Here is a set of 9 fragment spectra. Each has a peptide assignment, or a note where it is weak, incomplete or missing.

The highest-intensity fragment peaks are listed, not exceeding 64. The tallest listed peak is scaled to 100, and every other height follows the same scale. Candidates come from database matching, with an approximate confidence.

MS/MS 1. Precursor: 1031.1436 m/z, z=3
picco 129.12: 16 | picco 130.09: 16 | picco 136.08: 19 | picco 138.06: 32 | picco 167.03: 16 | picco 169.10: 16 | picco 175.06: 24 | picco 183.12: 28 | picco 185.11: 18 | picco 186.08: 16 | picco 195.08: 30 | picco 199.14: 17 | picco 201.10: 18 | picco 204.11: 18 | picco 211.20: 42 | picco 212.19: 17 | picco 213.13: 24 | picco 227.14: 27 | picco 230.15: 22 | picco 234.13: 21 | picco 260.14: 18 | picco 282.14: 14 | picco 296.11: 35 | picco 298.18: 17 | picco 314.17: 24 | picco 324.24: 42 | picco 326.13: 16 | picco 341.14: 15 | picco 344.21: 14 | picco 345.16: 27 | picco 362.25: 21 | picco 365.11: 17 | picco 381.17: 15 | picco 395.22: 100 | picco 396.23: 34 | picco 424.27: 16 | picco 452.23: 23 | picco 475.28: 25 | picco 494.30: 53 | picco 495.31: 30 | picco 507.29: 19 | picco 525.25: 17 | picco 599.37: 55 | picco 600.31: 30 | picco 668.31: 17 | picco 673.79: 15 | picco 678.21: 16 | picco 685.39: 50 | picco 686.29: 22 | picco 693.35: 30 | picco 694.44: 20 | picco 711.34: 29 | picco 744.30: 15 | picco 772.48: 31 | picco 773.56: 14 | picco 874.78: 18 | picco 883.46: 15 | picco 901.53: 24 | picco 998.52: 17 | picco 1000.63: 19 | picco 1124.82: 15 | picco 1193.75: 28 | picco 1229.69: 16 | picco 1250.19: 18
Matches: {"GHTQTWPDTSS[Phospho]PEVMQTQVESPLLQSK": 0.65, "GHTQTWPDTS[Phospho]SPEVMQTQVESPLLQSK": 0.15, "GHTQTWPDT[Phospho]SSPEVMQTQVESPLLQSK": 0.10}
Source protein: Serine/arginine repetitive matrix protein 2 (Srrm2, Q8BTI8)
Protein positions: 1028-1054
Annotation, taking the likeliest candidate: 129.12 = y1-18, 167.03 = a2, 195.08 = b2, 234.13 = y2, 296.11 = b3, 344.21 = y3-18, 345.16 = y3-17, 362.25 = y3, 424.27 = b4, 475.28 = y4, 507.29 = b5-18, 525.25 = b5, 685.39 = y6, 686.29 = y6 iso1, 693.35 = b6-18, 711.34 = b6, 772.48 = y7, 773.56 = y7 iso1, 901.53 = y8, 998.52 = p-98^3, 1000.63 = y9, 1229.69 = y11

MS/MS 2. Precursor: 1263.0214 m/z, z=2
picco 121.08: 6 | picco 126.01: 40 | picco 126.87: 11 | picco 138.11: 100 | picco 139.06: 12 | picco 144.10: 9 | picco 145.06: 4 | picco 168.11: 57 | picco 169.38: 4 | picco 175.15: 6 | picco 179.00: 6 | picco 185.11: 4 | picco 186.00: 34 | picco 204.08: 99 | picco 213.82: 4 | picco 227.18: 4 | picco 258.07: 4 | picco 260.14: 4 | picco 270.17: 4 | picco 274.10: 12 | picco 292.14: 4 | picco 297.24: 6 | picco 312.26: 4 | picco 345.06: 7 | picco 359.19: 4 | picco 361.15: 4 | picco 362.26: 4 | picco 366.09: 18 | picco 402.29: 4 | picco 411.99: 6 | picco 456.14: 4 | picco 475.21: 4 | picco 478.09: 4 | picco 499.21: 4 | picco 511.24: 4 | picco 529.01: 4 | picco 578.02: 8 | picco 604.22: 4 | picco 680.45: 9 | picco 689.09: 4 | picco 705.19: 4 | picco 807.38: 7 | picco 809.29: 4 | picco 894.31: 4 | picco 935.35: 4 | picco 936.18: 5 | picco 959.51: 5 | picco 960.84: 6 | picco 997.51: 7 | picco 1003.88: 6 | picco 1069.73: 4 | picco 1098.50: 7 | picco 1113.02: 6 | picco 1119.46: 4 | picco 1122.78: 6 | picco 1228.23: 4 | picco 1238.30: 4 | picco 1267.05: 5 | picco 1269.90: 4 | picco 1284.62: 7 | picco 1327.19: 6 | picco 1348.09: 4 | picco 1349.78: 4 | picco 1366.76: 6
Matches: unidentified

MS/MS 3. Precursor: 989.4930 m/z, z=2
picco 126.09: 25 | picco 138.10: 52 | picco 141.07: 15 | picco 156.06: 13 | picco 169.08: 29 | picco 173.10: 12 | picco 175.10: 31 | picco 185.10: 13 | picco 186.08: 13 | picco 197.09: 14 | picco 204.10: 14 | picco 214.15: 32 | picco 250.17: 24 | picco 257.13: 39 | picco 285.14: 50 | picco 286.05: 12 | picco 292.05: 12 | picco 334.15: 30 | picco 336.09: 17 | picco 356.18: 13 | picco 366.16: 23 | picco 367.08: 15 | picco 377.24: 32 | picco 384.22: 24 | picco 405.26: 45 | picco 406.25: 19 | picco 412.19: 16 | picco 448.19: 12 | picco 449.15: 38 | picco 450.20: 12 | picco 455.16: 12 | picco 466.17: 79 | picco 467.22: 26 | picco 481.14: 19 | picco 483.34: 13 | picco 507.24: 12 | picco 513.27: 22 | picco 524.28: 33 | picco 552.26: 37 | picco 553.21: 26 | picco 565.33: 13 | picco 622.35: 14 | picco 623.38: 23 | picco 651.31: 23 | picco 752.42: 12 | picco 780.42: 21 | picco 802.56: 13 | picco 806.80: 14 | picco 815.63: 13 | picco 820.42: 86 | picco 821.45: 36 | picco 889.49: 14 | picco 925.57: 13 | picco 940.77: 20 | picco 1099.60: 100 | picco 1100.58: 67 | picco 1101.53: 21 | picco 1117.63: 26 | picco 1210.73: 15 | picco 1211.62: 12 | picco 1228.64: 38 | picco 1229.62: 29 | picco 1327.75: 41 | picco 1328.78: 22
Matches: not identified

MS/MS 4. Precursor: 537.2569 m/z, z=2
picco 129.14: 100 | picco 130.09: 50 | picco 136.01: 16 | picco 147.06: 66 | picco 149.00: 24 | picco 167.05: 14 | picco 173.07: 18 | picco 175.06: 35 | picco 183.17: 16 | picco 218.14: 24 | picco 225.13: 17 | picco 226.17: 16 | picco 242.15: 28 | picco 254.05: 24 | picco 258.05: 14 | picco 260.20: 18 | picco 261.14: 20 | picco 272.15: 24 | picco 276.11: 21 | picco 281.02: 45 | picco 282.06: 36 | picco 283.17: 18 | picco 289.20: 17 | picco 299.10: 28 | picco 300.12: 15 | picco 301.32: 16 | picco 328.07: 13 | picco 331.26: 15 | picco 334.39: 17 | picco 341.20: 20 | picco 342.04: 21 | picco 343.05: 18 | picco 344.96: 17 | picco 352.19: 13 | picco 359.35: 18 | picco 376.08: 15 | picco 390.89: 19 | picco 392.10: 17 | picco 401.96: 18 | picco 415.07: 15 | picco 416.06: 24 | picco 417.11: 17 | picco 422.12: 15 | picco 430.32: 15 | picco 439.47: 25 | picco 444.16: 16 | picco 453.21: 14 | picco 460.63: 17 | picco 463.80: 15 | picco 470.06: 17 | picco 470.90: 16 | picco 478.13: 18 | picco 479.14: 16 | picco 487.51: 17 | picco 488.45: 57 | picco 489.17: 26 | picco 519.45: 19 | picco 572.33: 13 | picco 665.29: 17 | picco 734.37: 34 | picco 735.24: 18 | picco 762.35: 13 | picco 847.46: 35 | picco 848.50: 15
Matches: {"KLS[Phospho]SAMSAAK": 0.80, "KLSS[Phospho]AMSAAK": 0.10, "KLSSAMS[Phospho]AAK": 0.05}
Source protein: Malate dehydrogenase, cytoplasmic (Mdh1, P14152)
Protein positions: 239-248
Annotation, taking the likeliest candidate: 129.14 = y1-18, 147.06 = y1, 218.14 = y2, 225.13 = b2-17, 242.15 = b2, 272.15 = y3-17, 289.20 = y3, 376.08 = y4, 478.13 = b4-18, 488.45 = p-98^2, 665.29 = y7, 734.37 = y8-98, 735.24 = y8-98 iso1, 847.46 = y9-98, 848.50 = y9-98 iso1

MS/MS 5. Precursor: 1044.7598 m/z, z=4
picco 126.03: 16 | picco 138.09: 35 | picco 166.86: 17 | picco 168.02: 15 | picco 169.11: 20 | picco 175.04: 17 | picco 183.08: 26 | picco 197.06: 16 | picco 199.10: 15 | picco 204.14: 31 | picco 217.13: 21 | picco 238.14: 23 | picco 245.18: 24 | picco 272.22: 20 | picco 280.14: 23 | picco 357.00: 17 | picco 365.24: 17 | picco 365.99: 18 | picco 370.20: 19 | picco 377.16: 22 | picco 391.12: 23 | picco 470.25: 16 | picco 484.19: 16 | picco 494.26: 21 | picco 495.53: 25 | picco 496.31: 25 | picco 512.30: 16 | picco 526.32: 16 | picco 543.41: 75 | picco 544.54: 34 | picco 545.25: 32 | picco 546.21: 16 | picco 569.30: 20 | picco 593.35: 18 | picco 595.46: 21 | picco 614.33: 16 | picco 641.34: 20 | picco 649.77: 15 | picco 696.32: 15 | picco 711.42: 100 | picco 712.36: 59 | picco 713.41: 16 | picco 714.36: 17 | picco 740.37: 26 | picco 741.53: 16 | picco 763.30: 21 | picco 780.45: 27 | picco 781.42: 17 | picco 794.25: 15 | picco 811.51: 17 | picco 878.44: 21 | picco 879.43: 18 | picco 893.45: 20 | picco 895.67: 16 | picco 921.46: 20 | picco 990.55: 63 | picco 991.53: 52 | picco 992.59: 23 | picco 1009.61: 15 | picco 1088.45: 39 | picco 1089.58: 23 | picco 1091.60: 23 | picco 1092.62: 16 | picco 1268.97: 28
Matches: no reliable match

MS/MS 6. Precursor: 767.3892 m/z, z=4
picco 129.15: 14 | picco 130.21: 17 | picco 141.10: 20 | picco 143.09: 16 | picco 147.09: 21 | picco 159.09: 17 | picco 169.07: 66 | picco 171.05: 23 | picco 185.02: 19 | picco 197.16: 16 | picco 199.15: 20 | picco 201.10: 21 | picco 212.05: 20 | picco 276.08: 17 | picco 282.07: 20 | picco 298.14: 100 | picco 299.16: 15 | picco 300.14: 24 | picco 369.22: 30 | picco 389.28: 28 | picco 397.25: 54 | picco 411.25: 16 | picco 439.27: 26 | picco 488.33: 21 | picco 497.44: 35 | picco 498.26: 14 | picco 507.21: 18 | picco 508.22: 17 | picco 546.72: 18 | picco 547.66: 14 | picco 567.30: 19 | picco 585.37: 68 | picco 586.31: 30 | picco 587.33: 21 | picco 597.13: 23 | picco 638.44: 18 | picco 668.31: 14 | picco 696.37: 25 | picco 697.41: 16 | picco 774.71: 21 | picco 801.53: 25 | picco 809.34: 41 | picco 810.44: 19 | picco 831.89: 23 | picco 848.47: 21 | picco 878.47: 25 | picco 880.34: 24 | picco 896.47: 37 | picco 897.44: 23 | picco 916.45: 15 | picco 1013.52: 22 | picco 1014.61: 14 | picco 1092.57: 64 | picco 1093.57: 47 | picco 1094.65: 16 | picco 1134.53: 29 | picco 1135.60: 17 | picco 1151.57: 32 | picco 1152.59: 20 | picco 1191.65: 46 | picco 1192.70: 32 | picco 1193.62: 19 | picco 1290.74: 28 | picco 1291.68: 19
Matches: {"ASALSEHISPVVVIPAEVSS[Phospho]PDSEPVLEK": 0.70, "ASALSEHISPVVVIPAEVS[Phospho]SPDSEPVLEK": 0.25}
Source protein: Huntingtin-interacting protein 1 (Hip1, Q8VD75)
Protein positions: 301-329
Annotation, taking the likeliest candidate: 129.15 = y1-18, 141.10 = b2-18, 147.09 = y1, 159.09 = b2, 212.05 = b3-18, 276.08 = y2, 389.28 = y3, 488.33 = y4, 497.44 = b10^2, 546.72 = b11^2, 585.37 = y5, 586.31 = y5 iso1, 668.31 = a7, 696.37 = b7, 801.53 = y7, 809.34 = b8, 810.44 = b8 iso1, 878.47 = b9-18, 896.47 = b9, 897.44 = b9 iso1, 916.45 = y8, 1013.52 = y9, 1014.61 = y9 iso1, 1092.57 = b11, 1093.57 = b11 iso1, 1191.65 = b12, 1192.70 = b12 iso1, 1290.74 = b13, 1291.68 = b13 iso1

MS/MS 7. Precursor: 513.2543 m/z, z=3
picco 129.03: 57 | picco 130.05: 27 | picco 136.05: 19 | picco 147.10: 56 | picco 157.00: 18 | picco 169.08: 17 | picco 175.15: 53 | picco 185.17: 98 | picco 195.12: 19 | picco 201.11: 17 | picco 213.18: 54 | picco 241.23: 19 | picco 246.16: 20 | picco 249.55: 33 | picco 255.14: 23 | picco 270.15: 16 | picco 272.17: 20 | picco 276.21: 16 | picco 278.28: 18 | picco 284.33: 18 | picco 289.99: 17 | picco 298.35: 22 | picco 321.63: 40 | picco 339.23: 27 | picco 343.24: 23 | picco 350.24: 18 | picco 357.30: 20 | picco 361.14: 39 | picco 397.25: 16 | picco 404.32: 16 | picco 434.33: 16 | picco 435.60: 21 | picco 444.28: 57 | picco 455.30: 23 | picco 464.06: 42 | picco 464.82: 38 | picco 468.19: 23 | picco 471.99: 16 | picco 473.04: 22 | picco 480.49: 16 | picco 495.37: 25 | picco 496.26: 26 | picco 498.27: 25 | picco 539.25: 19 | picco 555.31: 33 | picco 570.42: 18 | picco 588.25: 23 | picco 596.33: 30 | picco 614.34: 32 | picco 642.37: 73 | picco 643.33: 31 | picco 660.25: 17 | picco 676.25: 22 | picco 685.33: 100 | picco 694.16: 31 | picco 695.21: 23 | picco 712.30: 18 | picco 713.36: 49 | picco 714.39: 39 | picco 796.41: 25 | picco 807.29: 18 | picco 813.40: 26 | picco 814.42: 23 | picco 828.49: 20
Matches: {"RLSST[Phospho]SLASGHSVR": 0.30, "RLSS[Phospho]TSLASGHSVR": 0.25, "RLSSTS[Phospho]LASGHSVR": 0.20, "RLS[Phospho]STSLASGHSVR": 0.20}
Source protein: Serine/threonine-protein kinase D2 (Prkd2, Q8BZ03)
Protein positions: 195-208
Annotation, taking the likeliest candidate: 129.03 = a1, 175.15 = y1, 270.15 = b2, 278.28 = y5^2, 339.23 = b3-18, 343.24 = y3-18, 357.30 = b3 or y7^2, 361.14 = y3, 404.32 = b7-18^2, 444.28 = b4, 471.99 = b10-98^2, 498.27 = y4, 555.31 = y5, 614.34 = b6-98, 642.37 = y6, 643.33 = y6 iso1, 712.30 = b6, 713.36 = y7

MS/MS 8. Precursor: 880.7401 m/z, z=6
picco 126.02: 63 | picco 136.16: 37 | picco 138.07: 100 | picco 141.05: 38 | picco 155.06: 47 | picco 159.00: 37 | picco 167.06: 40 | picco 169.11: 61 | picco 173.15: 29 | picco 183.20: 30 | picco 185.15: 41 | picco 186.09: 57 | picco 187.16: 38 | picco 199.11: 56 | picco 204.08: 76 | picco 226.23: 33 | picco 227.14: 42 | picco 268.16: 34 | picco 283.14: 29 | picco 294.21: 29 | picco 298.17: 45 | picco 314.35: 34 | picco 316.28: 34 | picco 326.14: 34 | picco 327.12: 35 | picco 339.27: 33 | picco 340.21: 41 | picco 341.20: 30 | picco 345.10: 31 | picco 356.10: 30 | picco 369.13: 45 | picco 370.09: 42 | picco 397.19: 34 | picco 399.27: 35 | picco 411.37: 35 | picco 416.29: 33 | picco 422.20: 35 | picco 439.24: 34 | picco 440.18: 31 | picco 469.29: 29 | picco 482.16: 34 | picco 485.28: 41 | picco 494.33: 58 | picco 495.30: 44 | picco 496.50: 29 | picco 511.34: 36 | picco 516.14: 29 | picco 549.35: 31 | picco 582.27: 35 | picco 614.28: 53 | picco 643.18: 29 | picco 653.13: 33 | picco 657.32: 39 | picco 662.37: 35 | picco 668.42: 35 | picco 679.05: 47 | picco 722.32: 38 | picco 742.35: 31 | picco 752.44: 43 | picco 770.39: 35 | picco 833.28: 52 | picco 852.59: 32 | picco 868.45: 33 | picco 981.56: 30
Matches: no reliable match

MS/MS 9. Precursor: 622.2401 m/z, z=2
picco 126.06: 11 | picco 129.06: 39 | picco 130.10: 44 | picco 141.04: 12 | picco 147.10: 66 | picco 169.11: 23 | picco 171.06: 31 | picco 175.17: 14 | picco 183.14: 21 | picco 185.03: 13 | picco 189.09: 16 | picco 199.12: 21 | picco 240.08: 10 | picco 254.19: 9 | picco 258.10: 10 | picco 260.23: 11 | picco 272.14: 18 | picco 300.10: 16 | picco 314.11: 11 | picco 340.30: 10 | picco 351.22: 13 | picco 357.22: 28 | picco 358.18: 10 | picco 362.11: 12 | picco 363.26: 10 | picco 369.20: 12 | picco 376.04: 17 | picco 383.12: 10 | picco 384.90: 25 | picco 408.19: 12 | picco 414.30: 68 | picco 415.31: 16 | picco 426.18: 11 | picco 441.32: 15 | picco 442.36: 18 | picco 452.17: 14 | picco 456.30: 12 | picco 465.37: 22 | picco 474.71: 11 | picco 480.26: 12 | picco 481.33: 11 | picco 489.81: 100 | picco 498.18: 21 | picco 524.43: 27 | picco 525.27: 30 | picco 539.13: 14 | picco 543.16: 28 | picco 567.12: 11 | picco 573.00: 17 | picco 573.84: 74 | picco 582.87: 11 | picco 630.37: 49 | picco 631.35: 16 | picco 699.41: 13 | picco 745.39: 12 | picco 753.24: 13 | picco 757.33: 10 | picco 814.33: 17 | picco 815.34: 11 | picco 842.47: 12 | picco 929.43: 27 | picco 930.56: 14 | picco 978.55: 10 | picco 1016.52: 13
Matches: {"ESDS[Phospho]DSEGPIK": 0.70, "ES[Phospho]DSDSEGPIK": 0.30}
Source protein: Phosphatase and actin regulator 4 (Phactr4, Q501J7)
Protein positions: 502-512
Annotation, taking the likeliest candidate: 129.06 = y1-18, 130.10 = y1-17, 147.10 = y1, 189.09 = a2, 199.12 = b2-18, 260.23 = y2, 272.14 = y5^2, 314.11 = b3-18, 357.22 = y3, 358.18 = y3 iso1, 414.30 = y4, 415.31 = y4 iso1, 525.27 = y5-18, 543.16 = y5, 630.37 = y6, 631.35 = y6 iso1, 745.39 = y7, 814.33 = y8-98, 815.34 = y8-98 iso1, 929.43 = y9-98, 930.56 = y9-98 iso1, 1016.52 = y10-98

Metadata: The sample comes from Mus musculus. The measurements were made on Orbitrap Fusion Lumos. MS2 resolution: low (0.5 m/z tolerance).